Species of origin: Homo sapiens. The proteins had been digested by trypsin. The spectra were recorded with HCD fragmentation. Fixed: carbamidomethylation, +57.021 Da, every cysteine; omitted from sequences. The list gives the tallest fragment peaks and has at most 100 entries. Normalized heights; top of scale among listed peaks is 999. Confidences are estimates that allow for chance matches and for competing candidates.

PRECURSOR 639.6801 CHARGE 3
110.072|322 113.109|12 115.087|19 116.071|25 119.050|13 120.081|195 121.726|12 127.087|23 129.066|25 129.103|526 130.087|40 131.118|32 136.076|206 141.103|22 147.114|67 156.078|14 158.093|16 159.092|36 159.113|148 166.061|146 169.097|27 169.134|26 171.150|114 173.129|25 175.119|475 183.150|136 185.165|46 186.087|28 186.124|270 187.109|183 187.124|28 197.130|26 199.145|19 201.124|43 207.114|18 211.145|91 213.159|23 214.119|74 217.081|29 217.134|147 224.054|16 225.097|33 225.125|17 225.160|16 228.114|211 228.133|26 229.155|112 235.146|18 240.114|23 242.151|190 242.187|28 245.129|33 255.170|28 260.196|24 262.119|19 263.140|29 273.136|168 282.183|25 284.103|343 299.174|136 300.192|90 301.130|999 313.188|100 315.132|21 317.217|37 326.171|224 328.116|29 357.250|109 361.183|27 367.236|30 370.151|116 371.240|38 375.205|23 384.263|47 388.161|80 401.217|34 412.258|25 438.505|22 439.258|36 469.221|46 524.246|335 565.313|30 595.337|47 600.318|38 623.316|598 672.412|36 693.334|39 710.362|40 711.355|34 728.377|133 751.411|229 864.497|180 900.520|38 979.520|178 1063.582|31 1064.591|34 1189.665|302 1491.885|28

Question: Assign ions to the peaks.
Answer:
- y1 +R, 175.119
- y3 +AD, 361.183
- y4 +Y, 524.246
- y5 +V, 623.316
- y6 +K, 751.411
- y7 +I, 864.497
- y8 +D, 979.520
- y10 +PL, 1189.665
- y10++, 595.337
- b2 +YH, 301.130
- b3 +S, 388.161
- b5 +VL, 600.318
- b6 +Q, 728.377
- y1-NH3, 158.093
- b3-H2O, 370.151
- b4-H2O, 469.221
- b6-H2O, 710.362
- b6-NH3, 711.355
- a2, 273.136
- int. SV-CO, 159.113
- int. SV-H2O, 169.097
- int. PL-CO, 183.150
- int. VL-CO, 185.165
- int. SV, 187.109
- int. PL, 211.145
- int. VL, 213.159
- int. HS, 225.097
- int. VY-CO, 235.146
- int. LQ, 242.151
- int. IK, 242.187
- int. VY, 263.140
- int. SVL-H2O, 282.183
- int. SVL, 300.192
- int. PLD, 326.171
- int. PLDI, 439.258
- imm(H), 110.072
- imm(Y), 136.076

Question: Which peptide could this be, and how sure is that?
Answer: YHSVLQPLDIKVYADR
Est. probability: 99%

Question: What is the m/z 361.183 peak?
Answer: Peak m/z 361.183 -> y3: the last 3 residues (ADR), charge 1+.

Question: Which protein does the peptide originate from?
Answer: D-amino-acid oxidase (DAO, P14920), residues 23 to 38.

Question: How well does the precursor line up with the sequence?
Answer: Error +1.5 ppm vs. calculated m/z 639.6791.